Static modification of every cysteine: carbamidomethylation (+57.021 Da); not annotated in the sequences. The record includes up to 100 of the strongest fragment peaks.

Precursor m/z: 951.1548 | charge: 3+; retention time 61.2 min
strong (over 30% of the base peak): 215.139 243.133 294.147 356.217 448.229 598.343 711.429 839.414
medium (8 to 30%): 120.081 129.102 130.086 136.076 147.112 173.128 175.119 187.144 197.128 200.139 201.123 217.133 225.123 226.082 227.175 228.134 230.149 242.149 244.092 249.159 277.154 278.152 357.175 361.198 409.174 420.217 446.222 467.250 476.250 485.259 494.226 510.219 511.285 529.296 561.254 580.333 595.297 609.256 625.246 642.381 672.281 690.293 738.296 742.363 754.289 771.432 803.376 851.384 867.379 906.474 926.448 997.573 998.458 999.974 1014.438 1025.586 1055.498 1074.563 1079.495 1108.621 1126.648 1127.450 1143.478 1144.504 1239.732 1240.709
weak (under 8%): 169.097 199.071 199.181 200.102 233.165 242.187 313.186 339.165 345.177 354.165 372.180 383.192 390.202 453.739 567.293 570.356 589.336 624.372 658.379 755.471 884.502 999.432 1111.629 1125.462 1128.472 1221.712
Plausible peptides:
1. LEIELLKGETILENIEFLEDTDM(ox)K, probability 99%
PTMs: oxidation on M23
Explained intensity: 49%
Backbone bonds with an ion: 17 of 23
Protein: Vascular cell adhesion protein 1 (VCAM1, P19320)
Observed mass: 2850.443 Da
Explained peaks: 120.08 (F immonium) | 129.10 (y1-H2O) | 130.09 (y1-NH3) | 147.11 (y1) | 215.14 (a2) | 225.12 (b2-H2O) | 230.15 (y2-CH4SO) | 243.13 (b2) | 294.15 (y2) | 339.17 (LEN-H2O internal) | 345.18 (y3-CH4SO) | 356.22 (b3) | 357.18 (LEN internal) | 390.20 (IEF internal) | 409.17 (y3) | 446.22 (y4-CH4SO) | 467.25 (b4-H2O) | 485.26 (b4) | 510.22 (y4) | 561.25 (y5-CH4SO) | 580.33 (b5-H2O) | 598.34 (b5) | 625.25 (y5) | 690.29 (y6-CH4SO) | 711.43 (b6) | 754.29 (y6) | 803.38 (y7-CH4SO) | 867.38 (y7) | 998.46 (y17-NH3 2+) | 1014.44 (y8) | 1025.59 (b9) | 1108.62 (b10-H2O) | 1125.46 (y9-H2O) | 1126.65 (b10) | 1143.48 (y9) | 1221.71 (b11-H2O) | 1239.73 (b11)

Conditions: Sample organism: Homo sapiens. Digestion of the proteins employed trypsin. The data were collected using HCD fragmentation.